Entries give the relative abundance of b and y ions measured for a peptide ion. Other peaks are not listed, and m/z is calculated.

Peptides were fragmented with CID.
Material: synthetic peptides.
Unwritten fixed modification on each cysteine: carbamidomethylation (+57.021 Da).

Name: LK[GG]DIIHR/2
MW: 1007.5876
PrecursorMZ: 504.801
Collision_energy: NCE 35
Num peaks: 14
175.119 22 y1+
269.677 2 y4++
312.178 59 y2+
327.190 2 y5++
349.216 5 b5++
356.229 26 b2+
425.262 38 y3+
448.259 70 y6++
471.256 23 b3+
538.346 27 y4+
584.340 23 b4+
653.373 100 y5+
697.424 13 b5+
834.483 15 b6+

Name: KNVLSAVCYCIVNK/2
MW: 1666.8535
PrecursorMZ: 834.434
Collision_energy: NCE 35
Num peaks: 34
243.145 4 b2+
261.156 12 y2+
342.214 6 b3+
356.721 4 b7++
360.224 12 y3+
455.298 19 b4+
473.308 10 y4+
478.720 2 y7++
542.330 12 b5+
563.773 2 y9++
598.284 5 b10++
613.367 18 b6+
633.339 18 y5+
654.826 3 b11++
663.831 2 y11++
704.360 4 b12++
712.435 43 b7+
713.365 12 y12++
761.381 7 b13++
770.387 7 y13++
796.402 26 y6+
872.466 12 b8+
956.433 87 y7+
1035.529 17 b9+
1055.501 58 y8+
1126.538 52 y9+
1195.560 15 b10+
1213.570 100 y10+
1308.644 31 b11+
1326.654 43 y11+
1407.712 42 b12+
1425.723 21 y12+
1521.755 8 b13+
1539.766 27 y13+

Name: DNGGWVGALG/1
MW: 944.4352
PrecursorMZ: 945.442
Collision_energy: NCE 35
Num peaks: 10
416.250 4 y5+
530.199 7 b5+
602.330 2 y6+
629.268 10 b6+
659.351 2 y7+
686.289 6 b7+
716.373 2 y8+
757.326 24 b8+
830.416 8 y9+
870.410 100 b9+